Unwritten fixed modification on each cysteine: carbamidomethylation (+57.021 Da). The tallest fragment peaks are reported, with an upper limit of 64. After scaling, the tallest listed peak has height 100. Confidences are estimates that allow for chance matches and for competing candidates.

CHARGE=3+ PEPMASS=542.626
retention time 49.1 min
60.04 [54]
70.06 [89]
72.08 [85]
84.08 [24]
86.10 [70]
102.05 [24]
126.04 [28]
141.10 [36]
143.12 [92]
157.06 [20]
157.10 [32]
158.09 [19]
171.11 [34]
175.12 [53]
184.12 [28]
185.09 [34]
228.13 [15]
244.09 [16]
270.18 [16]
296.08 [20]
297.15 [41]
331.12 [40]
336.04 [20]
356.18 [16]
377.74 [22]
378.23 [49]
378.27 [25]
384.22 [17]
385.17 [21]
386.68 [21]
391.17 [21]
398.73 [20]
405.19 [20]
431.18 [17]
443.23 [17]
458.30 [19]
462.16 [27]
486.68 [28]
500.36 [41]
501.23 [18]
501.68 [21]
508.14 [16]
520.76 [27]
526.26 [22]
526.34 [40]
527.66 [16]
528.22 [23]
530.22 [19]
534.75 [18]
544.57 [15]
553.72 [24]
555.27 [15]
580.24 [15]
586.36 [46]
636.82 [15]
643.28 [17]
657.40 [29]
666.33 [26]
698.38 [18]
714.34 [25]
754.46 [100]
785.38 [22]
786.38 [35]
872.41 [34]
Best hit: AVSNEVNASPAQVALR
Probability: 0.99
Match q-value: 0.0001
Source protein: Aldo/keto reductase (HFX_1006, I3R3B4)
Residues: 270-285
Taxon: Haloferax mediterranei
Neutral mass: 1624.856 Da
Residues the ladder does not order: A1-V2, S3-E5, V6-N7, V13-L15
Marked peaks:
60.04 [54] "immonium S"
70.06 [89] "immonium P"
72.08 [85] "immonium V"
84.08 [24] "?"
86.10 [70] "immonium L/I"
102.05 [24] "immonium E"
126.04 [28] "?"
141.10 [36] "?"
143.12 [92] "a2"
157.06 [20] "?"
157.10 [32] "?"
158.09 [19] "y1-NH3"
171.11 [34] "b2"
175.12 [53] "y1"
184.12 [28] "?"
185.09 [34] "?"
228.13 [15] "?"
244.09 [16] "?"
270.18 [16] "?"
296.08 [20] "?"
297.15 [41] "PAQ internal"
331.12 [40] "?"
336.04 [20] "?"
356.18 [16] "?"
377.74 [22] "y7(2+)"
378.23 [49] "?"
378.27 [25] "?"
384.22 [17] "?"
385.17 [21] "?"
386.68 [21] "?"
391.17 [21] "?"
398.73 [20] "?"
405.19 [20] "?"
431.18 [17] "?"
443.23 [17] "?"
458.30 [19] "y4"
462.16 [27] "?"
486.68 [28] "?"
500.36 [41] "?"
501.23 [18] "b5"
501.68 [21] "?"
508.14 [16] "?"
520.76 [27] "?"
526.26 [22] "?"
526.34 [40] "?"
527.66 [16] "?"
528.22 [23] "?"
530.22 [19] "?"
534.75 [18] "?"
544.57 [15] "?"
553.72 [24] "?"
555.27 [15] "?"
580.24 [15] "?"
586.36 [46] "y5"
636.82 [15] "?"
643.28 [17] "?"
657.40 [29] "y6"
666.33 [26] "?"
698.38 [18] "?"
714.34 [25] "b7"
754.46 [100] "y7"
785.38 [22] "b8"
786.38 [35] "?"
872.41 [34] "b9"

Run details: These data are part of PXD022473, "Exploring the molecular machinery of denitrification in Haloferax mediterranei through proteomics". Source organism: Haloferax mediterranei ATCC 33500. Sample details: strain: R-4 (ATCC 33500); material: membrane fraction (detergent micelles); genotype: wild type; treatment: anaerobic with 50 mM nitrate (denitrifying); time: 6 days anaerobic incubation; medium: 20% salt water with 0.5% yeast extract; extract: Triton X-100 solubilised membrane proteins; method: reversed-phase peptide LC, positive ESI QTOF, Auto MS/MS. Proteins were proteolysed with trypsin. Tandem mass spectra were obtained by CID.